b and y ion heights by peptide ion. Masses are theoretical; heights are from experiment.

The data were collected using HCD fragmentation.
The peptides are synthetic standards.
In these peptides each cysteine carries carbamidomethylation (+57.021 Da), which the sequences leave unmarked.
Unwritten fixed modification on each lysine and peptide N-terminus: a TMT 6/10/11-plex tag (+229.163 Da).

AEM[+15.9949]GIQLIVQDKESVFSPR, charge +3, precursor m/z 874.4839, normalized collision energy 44
175.119 [47] (y1)
272.172 [53] (y2)
301.207 [99] (b1)
359.204 [26] (y3)
430.250 [100] (b2)
506.272 [26] (y4)
577.285 [12] (b3)
589.840 [54] (y8++)
605.341 [18] (y5)
634.307 [44] (b4)
647.354 [6] (y9++)
692.373 [64] (y6)
711.383 [11] (y10++)
747.391 [25] (b5)
760.917 [10] (y11++)
821.415 [17] (y7)
874.001 [6] (y13++)
875.449 [35] (b6)
901.018 [7] (b12++)
988.534 [15] (b7)
1178.673 [54] (y8)
1293.700 [19] (y9)
1421.759 [24] (y10)
1520.827 [36] (y11)
1633.911 [15] (y12)
1746.995 [8] (y13)

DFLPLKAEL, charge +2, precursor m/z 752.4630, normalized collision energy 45
345.197 [100] (b1)
492.266 [81] (b2)
586.876 [9] (b6++)
605.350 [50] (b3)
622.394 [3] (b7++)
686.916 [3] (b8++)
689.440 [14] (y4)
702.402 [7] (b4)
802.524 [3] (y5)
815.486 [5] (b5)
899.576 [24] (y6)
1012.660 [2] (y7)
1159.729 [1] (y8)

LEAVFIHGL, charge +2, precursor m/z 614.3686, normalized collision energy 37
189.123 [1] (y2)
326.182 [45] (y3)
343.254 [7] (b1)
439.266 [2] (y4)
472.297 [9] (b2)
520.311 [8] (b7++)
543.334 [22] (b3)
548.821 [6] (b8++)
642.402 [65] (b4)
789.471 [100] (b5)
902.555 [42] (b6)

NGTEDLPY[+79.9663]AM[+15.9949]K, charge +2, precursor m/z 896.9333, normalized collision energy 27
344.213 [11] (b1)
376.276 [17] (y1)
401.235 [3] (b2)
502.282 [5] (b3)
523.311 [4] (y2)
594.348 [4] (y3)
631.325 [15] (b4)
746.352 [100] (b5)
859.436 [56] (b6)
934.431 [48] (y5)
1047.515 [60] (y6)
1417.591 [4] (b10)
1449.653 [3] (y10)

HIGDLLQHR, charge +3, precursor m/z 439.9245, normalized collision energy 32
156.593 [3] (y2++)
175.119 [42] (y1)
184.118 [9] (b1++)
240.660 [5] (b2++)
269.171 [12] (b3++)
277.164 [6] (y4++)
312.178 [26] (y2)
326.684 [94] (b4++)
333.706 [4] (y5++)
367.229 [81] (b1)
383.226 [14] (b5++)
391.219 [2] (y6++)
419.730 [2] (y7++)
440.236 [100] (y3)
476.272 [1] (y8++)
480.313 [8] (b2)
537.335 [5] (b3)
553.320 [48] (y4)
652.362 [76] (b4)
666.405 [14] (y5)
765.446 [21] (b5)
781.432 [13] (y6)
838.453 [19] (y7)
878.530 [5] (b6)
951.537 [2] (y8)
1006.588 [1] (b7)

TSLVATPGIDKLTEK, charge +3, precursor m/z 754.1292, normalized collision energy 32
331.218 [15] (b1)
376.276 [14] (y1)
418.250 [10] (b2)
505.318 [5] (y2)
531.334 [19] (b3)
538.858 [100] (y5++)
596.371 [8] (y6++)
606.366 [15] (y3)
630.402 [27] (b4)
652.913 [3] (y7++)
681.424 [2] (y8++)
701.440 [24] (b5)
719.450 [9] (y4)
729.950 [66] (y9++)
771.469 [15] (b11++)
780.474 [21] (y10++)
802.487 [35] (b6)
815.993 [33] (y11++)
828.011 [15] (b12++)
865.527 [25] (y12++)
878.535 [6] (b13++)
922.069 [11] (y13++)
943.056 [14] (b14++)
956.561 [4] (b8)
965.585 [24] (y14++)
1069.646 [2] (b9)
1076.708 [3] (y5)
1184.672 [22] (b10)
1191.735 [4] (y6)
1361.840 [2] (y8)
1458.893 [9] (y9)
1559.941 [2] (y10)

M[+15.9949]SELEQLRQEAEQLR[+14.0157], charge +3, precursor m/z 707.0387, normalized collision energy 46
189.135 [100] (y1)
302.219 [9] (y2)
377.206 [4] (b1)
430.277 [23] (y3)
464.238 [2] (b2)
522.283 [2] (y8++)
559.320 [18] (y4)
578.825 [4] (y9++)
593.280 [9] (b3)
630.357 [23] (y5)
642.855 [10] (y10++)
706.364 [4] (b4)
707.376 [5] (y11++)
759.400 [13] (y6)
763.918 [6] (y12++)
828.439 [11] (y13++)
835.407 [4] (b5)
871.955 [6] (y14++)
887.458 [13] (y7)
963.465 [2] (b6)

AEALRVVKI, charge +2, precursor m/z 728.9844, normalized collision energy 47
301.207 [50] (b1)
385.740 [7] (b5++)
430.250 [100] (b2)
489.360 [34] (y2)
501.287 [76] (b3)
514.363 [3] (y7++)
588.428 [23] (y3)
614.371 [48] (b4)
663.437 [4] (b8++)
687.497 [18] (y4)
770.472 [20] (b5)
869.541 [6] (b6)
968.609 [7] (b7)
1027.719 [5] (y7)

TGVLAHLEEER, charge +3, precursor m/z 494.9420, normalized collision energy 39
175.119 [45] (y1)
304.162 [53] (y2)
331.218 [7] (b1)
388.239 [35] (b2)
404.748 [25] (b6++)
406.698 [38] (y6++)
433.204 [20] (y3)
442.217 [4] (y7++)
461.290 [4] (b7++)
487.308 [100] (b3)
498.759 [1] (y8++)
525.811 [5] (b8++)
562.247 [47] (y4)
590.332 [2] (b9++)
600.392 [78] (b4)
671.429 [76] (b5)
675.331 [71] (y5)
808.488 [2] (b6)
812.390 [17] (y6)
883.427 [9] (y7)
996.511 [3] (y8)

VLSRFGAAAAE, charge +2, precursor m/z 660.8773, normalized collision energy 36
148.060 [18] (y1)
219.098 [30] (y2)
290.135 [6] (y3)
329.239 [39] (b1)
361.172 [2] (y4)
416.766 [4] (b5++)
442.323 [16] (b2)
445.276 [6] (b6++)
480.795 [12] (b7++)
516.314 [39] (b8++)
529.355 [5] (b3)
551.832 [95] (b9++)
587.351 [100] (b10++)
685.456 [5] (b4)
879.432 [13] (y9)
960.583 [5] (b7)
992.516 [50] (y10)
1031.620 [8] (b8)
1102.657 [5] (b9)
1173.694 [3] (b10)